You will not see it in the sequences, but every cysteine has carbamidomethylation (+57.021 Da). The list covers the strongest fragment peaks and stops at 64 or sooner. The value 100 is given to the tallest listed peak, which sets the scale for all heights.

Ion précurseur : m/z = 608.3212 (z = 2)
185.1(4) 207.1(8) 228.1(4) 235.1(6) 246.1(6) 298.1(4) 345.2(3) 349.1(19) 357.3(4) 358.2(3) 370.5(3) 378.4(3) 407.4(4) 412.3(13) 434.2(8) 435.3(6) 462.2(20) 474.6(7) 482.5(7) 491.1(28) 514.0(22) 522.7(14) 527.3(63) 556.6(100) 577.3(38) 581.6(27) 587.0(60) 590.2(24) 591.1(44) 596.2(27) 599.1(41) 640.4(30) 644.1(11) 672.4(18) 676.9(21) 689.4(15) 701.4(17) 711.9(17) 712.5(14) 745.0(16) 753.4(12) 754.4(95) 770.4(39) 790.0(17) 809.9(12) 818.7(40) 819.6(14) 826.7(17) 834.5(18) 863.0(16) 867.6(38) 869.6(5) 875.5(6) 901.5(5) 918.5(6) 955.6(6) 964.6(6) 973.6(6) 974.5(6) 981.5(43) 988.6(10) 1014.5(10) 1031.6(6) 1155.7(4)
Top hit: AYNLNLDNIR(+10.01) [very high, 99%]
Modifications: a heavy SILAC label on R10 | Precursor error: -0.4 ppm | Share of listed intensity explained: 37% | Bonds covered: 8 of 9 | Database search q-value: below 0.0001 | Protein: Probable ergothioneine transporter EgtUBC (NWMN_0691, A0A0H3KF25) | Residues: 387-396 | Neutral mass: 1214.628 Da | Residues whose order the peaks leave open: A1-Y2
Ions assigned:
185.1,y(1)
207.1,a(2)
235.1,b(2)
298.1,y(2)
349.1,b(3)
412.3,y(3)
434.2,a(4) or y(7)++
462.2,b(4)
527.3,y(4)
599.1,precursor-H2O++
640.4,y(5)
672.4,b(6)-NH3
689.4,b(6)
754.4,y(6)
867.6,y(7)
901.5,b(8)-NH3
918.5,b(8)
964.6,y(8)-NH3
981.5,y(8)
1014.5,b(9)-NH3
1031.6,b(9)

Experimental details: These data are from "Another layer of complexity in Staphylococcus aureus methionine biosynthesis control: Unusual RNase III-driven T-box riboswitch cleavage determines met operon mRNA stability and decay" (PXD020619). Sample from Staphylococcus aureus subsp. aureus str. Newman. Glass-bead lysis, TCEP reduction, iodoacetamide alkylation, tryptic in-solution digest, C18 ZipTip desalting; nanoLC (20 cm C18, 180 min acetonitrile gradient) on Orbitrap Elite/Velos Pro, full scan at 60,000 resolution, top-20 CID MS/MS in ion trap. Conditions of this sample: strain: Newman; material: cells; medium: chemically defined medium without methionine; treatment: methionine addition after methionine deprivation; dose: 10 mM methionine. Enzymatic digestion was performed using trypsin. Fragment masses are of low resolution, good to about 0.5 m/z.